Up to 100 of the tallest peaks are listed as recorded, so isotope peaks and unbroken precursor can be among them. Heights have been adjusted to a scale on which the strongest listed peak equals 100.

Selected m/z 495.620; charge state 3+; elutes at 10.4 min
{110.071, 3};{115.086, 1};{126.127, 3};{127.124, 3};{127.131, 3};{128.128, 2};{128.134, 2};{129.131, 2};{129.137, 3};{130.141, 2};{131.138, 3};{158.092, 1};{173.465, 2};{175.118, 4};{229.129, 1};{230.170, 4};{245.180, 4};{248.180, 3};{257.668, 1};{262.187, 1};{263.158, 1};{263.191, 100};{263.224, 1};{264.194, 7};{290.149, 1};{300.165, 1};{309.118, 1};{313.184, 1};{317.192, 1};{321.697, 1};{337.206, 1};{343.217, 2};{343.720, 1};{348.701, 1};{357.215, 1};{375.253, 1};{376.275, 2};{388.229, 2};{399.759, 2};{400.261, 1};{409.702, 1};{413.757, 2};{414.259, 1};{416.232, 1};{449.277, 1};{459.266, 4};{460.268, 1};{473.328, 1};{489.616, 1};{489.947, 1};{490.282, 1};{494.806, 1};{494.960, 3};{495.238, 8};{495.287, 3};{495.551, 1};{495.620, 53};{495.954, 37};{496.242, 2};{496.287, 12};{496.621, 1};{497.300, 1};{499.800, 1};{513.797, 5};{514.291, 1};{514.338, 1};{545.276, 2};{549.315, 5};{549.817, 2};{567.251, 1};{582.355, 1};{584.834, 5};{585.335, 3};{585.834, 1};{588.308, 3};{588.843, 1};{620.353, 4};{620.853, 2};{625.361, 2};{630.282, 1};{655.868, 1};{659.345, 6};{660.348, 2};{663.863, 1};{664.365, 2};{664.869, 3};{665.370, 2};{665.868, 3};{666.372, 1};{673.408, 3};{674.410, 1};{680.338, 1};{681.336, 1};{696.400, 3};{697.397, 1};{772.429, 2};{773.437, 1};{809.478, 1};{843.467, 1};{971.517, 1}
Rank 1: [TMT6plex]-RQQALAEAAAAR (confidence 99%)
PTMs: a TMT 6/10/11-plex tag on the N-terminus; Chemical formula: C59[13C]4H110N21[15N]O19; Calculated mass: 1483.8422 Da; Protein match: DUF7918 domain-containing protein (CTHT_0042800, G0SAM4); Protein's organism: Chaetomium thermophilum; Neutral mass: 1483.838 Da; Residues whose order the peaks leave open: R1-Q2
Peak labels:
126.127: reporter
127.124: reporter
127.131: reporter
128.128: reporter
128.134: reporter
129.131: reporter
129.137: reporter
130.141: reporter
131.138: reporter
158.092: y1-NH3
175.118: y1
229.129: y2-NH3
230.170: whole tag
257.668: b2++
300.165: y3-NH3
313.184: b3-NH3++
317.192: y3
321.697: b3++
348.701: b4-NH3++
357.215: b4++
388.229: y4
413.757: b5++
414.259: b5++ 13C
449.277: b6++
459.266: y5
460.268: y5 13C
489.616: p-H2O+++
489.947: p-H2O+++ 13C
490.282: p-H2O+++ 13C2
495.620: p+++
495.954: p+++ 13C
496.287: p+++ 13C2
496.621: p+++ 13C3
497.300: b2-NH3
513.797: b7++
549.315: b8++
549.817: b8++ 13C
584.834: b9++
585.335: b9++ 13C
585.834: b9++ 13C2
588.308: y6
620.353: b10++
620.853: b10++ 13C
625.361: b3-NH3
655.868: b11++
659.345: y7
660.348: y7 13C
696.400: b4-NH3
697.397: b4-NH3 13C
772.429: y8
773.437: y8 13C
809.478: b5-NH3
843.467: y9
971.517: y10

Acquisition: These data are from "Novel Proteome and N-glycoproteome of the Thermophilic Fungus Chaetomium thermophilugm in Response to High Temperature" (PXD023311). Sample source (organism): Thermochaetoides thermophila. Recorded for this sample: strain: CGMCC 3.17990; material: mycelium; medium: CCM medium; time: 3 days growth; temperature: 30, 50 and 55 °C mixed in one TMT set; fraction: 8. The digesting enzyme was trypsin. Note that the data were acquired on Q Exactive Plus with HCD fragmentation.